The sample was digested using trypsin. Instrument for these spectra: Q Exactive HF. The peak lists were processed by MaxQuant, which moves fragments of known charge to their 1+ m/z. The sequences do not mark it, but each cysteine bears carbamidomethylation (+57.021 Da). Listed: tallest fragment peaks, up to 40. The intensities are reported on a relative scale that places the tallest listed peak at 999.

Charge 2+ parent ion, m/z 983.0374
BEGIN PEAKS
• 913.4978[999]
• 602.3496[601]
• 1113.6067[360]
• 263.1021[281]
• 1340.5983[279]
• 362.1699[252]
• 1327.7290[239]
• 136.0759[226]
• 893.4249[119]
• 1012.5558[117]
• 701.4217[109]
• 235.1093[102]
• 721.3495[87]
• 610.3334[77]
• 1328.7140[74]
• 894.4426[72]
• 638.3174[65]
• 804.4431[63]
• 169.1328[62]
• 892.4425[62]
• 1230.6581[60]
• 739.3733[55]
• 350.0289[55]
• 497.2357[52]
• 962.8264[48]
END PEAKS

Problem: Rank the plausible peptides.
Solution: N[+0.9840]FVYLTITVPDVPASSLK (prob. 98%)

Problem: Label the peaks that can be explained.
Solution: 913.4978 = y(9), 602.3496 = y(6), 1113.6067 = y(11), 263.1021 = b(2), 362.1699 = b(3), 1327.7290 = y(13), 136.0759 = Imm-Y, 1012.5558 = y(10), 701.4217 = y(7), 235.1093 = a(2), 721.3495 = b(6)-H2O, 638.3174 = b(5), 739.3733 = b(6)

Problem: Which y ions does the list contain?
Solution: y6, y7, y9, y10, y11 and y13.